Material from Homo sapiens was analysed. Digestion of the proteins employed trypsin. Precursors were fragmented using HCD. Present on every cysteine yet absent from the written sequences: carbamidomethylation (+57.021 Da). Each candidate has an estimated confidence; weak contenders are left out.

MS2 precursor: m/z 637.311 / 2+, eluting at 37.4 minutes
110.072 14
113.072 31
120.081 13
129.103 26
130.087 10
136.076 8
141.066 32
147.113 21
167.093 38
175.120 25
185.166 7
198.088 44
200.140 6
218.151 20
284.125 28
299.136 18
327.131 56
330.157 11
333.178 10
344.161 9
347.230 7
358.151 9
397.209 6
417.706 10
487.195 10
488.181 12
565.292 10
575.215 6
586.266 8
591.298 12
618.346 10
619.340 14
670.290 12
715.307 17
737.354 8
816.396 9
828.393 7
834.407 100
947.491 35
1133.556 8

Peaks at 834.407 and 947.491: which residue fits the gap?
Gap of 113.084 observed, consistent with residue mass 113.084 for leucine or isoleucine (L/I).

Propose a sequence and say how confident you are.
(+43.01)-PGELPTCESLK
Probability correct: 0.99
Alternatives: none in contention

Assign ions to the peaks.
{"y1": 147.113, "y3": 347.230, "y6": 737.354, "y7": 834.407, "y7++": 417.706, "y8": 947.491, "y10": 1133.556, "b1": 141.066, "b2": 198.088, "b3": 327.131, "y1-H2O": 129.103, "y1-NH3": 130.087, "y7-H2O": 816.396, "a1": 113.072, "a3": 299.136, "internal GELP": 397.209, "internal PTCE": 488.181, "internal PTCES": 575.215}

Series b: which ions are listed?
b1, b2 and b3.

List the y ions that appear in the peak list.
y1, y3, y6, y7, y8 and y10.

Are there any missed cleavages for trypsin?
Missed sites: 0.

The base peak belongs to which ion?
Ion: y7. m/z: 834.407. Corresponds to the last 7 residues (PTCESLK), charge 1+.